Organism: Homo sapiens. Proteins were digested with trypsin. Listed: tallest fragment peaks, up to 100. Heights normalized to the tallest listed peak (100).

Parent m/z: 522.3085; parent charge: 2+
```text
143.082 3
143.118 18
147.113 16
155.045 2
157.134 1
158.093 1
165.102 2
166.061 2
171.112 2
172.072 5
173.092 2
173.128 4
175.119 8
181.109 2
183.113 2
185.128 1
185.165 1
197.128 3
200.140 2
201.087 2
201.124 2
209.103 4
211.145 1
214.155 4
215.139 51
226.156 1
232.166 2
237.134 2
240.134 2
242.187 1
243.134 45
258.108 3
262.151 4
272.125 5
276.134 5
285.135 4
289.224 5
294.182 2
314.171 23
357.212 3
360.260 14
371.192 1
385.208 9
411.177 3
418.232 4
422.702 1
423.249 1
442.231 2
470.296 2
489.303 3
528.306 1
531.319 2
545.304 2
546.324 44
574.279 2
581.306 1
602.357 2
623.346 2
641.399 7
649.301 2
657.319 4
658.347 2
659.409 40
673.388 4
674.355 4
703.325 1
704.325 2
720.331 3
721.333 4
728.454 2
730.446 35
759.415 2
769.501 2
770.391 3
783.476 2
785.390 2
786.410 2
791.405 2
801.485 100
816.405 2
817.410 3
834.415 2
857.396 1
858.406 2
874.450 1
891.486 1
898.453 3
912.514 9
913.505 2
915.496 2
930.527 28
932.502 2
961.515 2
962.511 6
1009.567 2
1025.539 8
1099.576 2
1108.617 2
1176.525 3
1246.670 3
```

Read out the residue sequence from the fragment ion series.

The precursor ion at m/z 522.3085 carries charge 2+, so its neutral mass is 1042.602 Da.

y series from the C-terminal end, starting value H2O + H+ (19.018):
y1 147.113: +128.095 = K
y2 289.224: +142.111 = K(+14.02)
y3 360.260: +71.036 = A
y4 489.303: +129.043 = E
y5 546.324: +57.021 = G
y6 659.409: +113.085 = L/I
y7 730.446: +71.037 = A
y8 801.485: +71.039 = A
y9 930.527: +129.042 = E
Going from the last y ion to the whole peptide (MH+): 113.08 = L/I

b-ion series, N-terminus onward, starting at 1.007 (a proton):
b2 243.134: +242.127 = possibly E + L/I, or K + N (order not shown)
b3 314.171: +71.037 = A
b4 385.208: +71.037 = A

Result: LEAALGEAK[+14.0157]K, 1042.602 Da (calculated). The steps do not tell L from I, so the letters chosen there are not shown by the ladders.

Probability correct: 0.85
Ions assigned: 143.082 = int AA, 143.118 = int LG-CO, 147.113 = y1, 157.134 = int AL-CO, 171.112 = int LG, 173.092 = int EA-CO, 185.128 = int AL, 201.087 = int EA, 214.155 = int AK[+14.0157], 215.139 = a2, 243.134 = b2, 258.108 = int GEA, 272.125 = int EAA, 289.224 = y2, 314.171 = b3, 357.212 = y7-NH3^2, 360.260 = y3, 371.192 = int ALGE, 385.208 = b4, 489.303 = y4, 546.324 = y5, 641.399 = y6-H2O, 659.409 = y6, 730.446 = y7, 783.476 = y8-H2O, 801.485 = y8, 912.514 = y9-H2O, 913.505 = y9-NH3, 930.527 = y9